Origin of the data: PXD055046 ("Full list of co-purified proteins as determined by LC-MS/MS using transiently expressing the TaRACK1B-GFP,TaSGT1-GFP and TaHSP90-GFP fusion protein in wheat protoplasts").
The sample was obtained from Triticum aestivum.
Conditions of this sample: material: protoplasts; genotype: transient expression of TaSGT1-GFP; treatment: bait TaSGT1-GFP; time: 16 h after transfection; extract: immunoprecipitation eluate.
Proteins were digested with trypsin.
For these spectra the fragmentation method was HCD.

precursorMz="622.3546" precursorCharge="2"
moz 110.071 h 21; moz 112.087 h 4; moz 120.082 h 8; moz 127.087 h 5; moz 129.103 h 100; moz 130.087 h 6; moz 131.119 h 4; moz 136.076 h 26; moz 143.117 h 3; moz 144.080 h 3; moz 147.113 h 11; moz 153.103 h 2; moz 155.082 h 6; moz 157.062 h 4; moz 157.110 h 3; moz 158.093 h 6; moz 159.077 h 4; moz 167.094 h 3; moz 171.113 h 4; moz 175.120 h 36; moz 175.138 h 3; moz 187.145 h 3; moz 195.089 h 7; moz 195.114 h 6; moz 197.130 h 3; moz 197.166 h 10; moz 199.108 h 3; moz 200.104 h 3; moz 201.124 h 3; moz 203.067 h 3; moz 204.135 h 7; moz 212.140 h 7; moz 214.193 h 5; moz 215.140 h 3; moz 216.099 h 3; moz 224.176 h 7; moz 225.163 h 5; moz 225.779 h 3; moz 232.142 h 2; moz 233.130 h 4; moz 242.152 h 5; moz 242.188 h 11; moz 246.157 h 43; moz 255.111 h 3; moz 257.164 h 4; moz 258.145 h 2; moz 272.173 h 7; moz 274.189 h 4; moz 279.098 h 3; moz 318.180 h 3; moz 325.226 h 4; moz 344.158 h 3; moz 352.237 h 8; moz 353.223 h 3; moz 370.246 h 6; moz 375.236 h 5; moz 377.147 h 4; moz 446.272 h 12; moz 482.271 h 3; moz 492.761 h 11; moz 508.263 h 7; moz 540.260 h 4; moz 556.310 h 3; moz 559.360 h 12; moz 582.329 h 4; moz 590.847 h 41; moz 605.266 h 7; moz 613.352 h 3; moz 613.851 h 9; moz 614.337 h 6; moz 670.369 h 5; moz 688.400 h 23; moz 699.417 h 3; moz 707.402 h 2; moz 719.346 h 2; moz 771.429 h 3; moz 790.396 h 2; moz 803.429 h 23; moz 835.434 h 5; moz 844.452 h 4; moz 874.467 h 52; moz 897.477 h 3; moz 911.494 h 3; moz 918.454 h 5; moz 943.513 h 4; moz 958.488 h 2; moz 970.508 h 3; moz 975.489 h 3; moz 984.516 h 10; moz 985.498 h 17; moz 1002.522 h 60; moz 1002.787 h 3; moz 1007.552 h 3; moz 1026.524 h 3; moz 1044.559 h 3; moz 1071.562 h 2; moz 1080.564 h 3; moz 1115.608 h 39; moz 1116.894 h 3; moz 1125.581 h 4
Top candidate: KLQADELATVR - near certain, 99%
PTMs: none | Monoisotopic mass: 1242.6932 Da | Explained intensity: 43% | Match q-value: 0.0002 | Order taken from the database: none
Identified fragments:
112.087: imm(R-17)
157.110: y1-18
158.093: y1-17
175.120: y1
200.104: int QA
201.124: int TV
214.193: a2
224.176: b2-18
225.163: b2-17
242.152: int LQ
242.188: b2
257.164: y2-17
274.189: y2
352.237: b3-18
353.223: b3-17
370.246: b3
375.236: y3
446.272: y4
492.761: y9-18(2+)
556.310: b5
559.360: y5
613.352: precursor-18(2+)
688.400: y6
803.429: y7
874.467: y8
984.516: y9-18
985.498: y9-17
1002.522: y9
1115.608: y10